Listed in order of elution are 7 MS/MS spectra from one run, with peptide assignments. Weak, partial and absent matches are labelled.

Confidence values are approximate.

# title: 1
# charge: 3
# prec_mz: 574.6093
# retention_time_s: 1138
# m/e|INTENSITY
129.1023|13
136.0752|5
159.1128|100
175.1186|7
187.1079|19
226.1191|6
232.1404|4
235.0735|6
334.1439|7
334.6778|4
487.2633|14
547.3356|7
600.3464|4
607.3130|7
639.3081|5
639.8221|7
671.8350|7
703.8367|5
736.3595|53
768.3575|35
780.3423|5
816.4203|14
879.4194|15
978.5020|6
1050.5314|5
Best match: SVEEVRSNAEEM[Oxidation]LGR 90%
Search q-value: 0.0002 | Organism: Caulobacter vibrioides
Peak assignments:
a2	159.1128
y13-CH4SO²⁺	736.3595
y13²⁺	768.3575
b2	187.1079
y12-CH4SO²⁺	671.8350
y1	175.1186
y12²⁺	703.8367
y2	232.1404

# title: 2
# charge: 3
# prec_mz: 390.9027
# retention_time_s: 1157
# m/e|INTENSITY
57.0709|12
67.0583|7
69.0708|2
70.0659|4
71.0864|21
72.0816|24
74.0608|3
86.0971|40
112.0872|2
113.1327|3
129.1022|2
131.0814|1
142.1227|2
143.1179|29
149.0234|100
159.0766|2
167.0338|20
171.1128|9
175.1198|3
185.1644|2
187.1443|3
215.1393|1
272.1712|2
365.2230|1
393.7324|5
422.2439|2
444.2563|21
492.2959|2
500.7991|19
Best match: AVITGSTLRPR 99%
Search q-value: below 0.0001 | Organism: Caulobacter vibrioides
Peak assignments:
imm. L/I	86.0971
a2	143.1179
imm. V	72.0816
y8²⁺	444.2563
y9²⁺	500.7991
b2	171.1128
y7²⁺	393.7324
imm. P	70.0659
imm. T	74.0608
internal IT-CO	187.1443
y1	175.1198
y2	272.1712
imm. R-NH3	112.0872
internal TG	159.0766
internal TG-CO	131.0814
internal IT	215.1393
y6²⁺	365.2230

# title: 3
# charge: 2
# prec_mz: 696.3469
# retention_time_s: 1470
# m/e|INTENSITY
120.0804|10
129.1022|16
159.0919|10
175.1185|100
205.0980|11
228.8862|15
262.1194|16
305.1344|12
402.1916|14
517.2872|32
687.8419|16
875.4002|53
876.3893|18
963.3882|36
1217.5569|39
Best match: GFGVRPALGC[Carbamidomethyl]SDR 90%
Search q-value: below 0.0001 | Organism: Caulobacter vibrioides
Peak assignments:
y1	175.1185
y8	875.4002
b12	1217.5569
b5	517.2872
b3	262.1194
precursor-NH3²⁺	687.8419
b2	205.0980
imm. F	120.0804

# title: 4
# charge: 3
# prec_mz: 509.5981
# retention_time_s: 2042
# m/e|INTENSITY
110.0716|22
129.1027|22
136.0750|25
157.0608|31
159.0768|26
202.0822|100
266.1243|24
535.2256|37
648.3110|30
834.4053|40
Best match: SNLAGHLSVLEAC[Carbamidomethyl]R 90%
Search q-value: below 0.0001 | Organism: Caulobacter vibrioides
Peak assignments:
b2	202.0822
y7	834.4053
y4	535.2256
y5	648.3110
internal AGH	266.1243
imm. H	110.0716

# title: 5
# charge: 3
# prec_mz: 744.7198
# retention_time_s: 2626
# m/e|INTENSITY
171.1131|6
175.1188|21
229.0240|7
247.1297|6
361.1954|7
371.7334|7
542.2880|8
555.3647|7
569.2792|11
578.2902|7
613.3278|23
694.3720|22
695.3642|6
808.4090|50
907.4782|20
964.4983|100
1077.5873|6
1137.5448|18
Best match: LGGGEKAPATEGSIGVNGYLWR 90%
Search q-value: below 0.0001 | Organism: Caulobacter vibrioides
Peak assignments:
y8	964.4983
y6	808.4090
b7	613.3278
y5	694.3720
y1	175.1188
y7	907.4782
b13-H2O	1137.5448
b13-H2O²⁺	569.2792
b6	542.2880
y2	361.1954
b13²⁺	578.2902
y9	1077.5873
b2	171.1131

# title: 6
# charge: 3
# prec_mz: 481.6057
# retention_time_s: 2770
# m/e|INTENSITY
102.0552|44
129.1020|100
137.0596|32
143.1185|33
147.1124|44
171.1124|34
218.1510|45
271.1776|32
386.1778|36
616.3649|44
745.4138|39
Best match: AKAWAGLEGLDLAK 90%
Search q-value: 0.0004 | Organism: Caulobacter vibrioides
Peak assignments:
y1-H2O	129.1020
y2	218.1510
imm. E	102.0552
y6	616.3649
y1	147.1124
y7	745.4138
internal GL	171.1124
internal GL-CO	143.1185
b3	271.1776

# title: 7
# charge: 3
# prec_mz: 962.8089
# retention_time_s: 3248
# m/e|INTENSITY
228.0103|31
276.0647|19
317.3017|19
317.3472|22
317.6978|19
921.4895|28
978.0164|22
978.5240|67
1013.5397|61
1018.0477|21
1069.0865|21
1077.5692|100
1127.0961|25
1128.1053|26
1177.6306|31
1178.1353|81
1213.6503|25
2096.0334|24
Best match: DADC[Carbamidomethyl]ATVQALSGGTIRPIYVQSC[Carbamidomethyl]YLK 60%
Peak assignments:
y19²⁺	1077.5692
y21²⁺ iso1	1178.1353
y18²⁺	1013.5397
y21²⁺	1177.6306
y16²⁺	921.4895
y20²⁺	1127.0961
y17²⁺	978.0164
internal DC[Carbamidomethyl]	276.0647

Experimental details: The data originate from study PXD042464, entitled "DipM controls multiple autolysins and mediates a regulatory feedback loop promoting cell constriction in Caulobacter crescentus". Sample species: Caulobacter vibrioides. Experimental condition: strain: NA1000 derivative; material: cells; extract: anti-FLAG co-immunoprecipitation after formaldehyde crosslinking. Cleavage enzyme: trypsin. Run on Q Exactive Plus, fragmented with HCD.